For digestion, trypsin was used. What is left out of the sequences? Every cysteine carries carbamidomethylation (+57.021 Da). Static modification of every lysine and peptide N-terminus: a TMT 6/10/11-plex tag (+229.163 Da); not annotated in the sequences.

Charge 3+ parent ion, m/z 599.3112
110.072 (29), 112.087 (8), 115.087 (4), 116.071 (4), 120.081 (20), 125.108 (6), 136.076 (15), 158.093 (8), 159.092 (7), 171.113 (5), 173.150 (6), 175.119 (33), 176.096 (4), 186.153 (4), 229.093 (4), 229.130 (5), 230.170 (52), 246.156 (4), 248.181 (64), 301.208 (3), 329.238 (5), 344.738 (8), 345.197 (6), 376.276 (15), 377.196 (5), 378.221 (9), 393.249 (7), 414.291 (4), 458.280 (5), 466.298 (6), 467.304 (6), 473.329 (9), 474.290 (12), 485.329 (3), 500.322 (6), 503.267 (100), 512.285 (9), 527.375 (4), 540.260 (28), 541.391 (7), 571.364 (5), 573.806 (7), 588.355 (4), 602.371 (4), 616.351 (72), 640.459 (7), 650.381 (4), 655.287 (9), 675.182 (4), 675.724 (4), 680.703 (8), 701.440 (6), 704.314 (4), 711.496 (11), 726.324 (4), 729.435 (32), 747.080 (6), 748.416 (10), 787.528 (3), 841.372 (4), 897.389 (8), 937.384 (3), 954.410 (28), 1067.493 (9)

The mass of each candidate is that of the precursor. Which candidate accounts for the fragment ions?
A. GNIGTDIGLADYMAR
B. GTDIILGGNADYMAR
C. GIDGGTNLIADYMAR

Answer: B

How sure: very strong, 99%
Marked peaks: 503.267 b3 | 616.351 b4 | 230.170 cleaved tag | 175.119 y1 | 729.435 b5 | 540.260 y4 | 954.410 y9 | 136.076 imm Y | 655.287 y5 | 1067.493 y10 | 158.093 y1-NH3 | 112.087 imm R-NH3 | 897.389 y8 | 701.440 a5 | 229.130 y2-NH3 | 377.196 y3 | 171.113 internal-LG | 726.324 y6 | 588.355 a4 | 229.093 internal-GGN | 246.156 y2 | 937.384 y9-NH3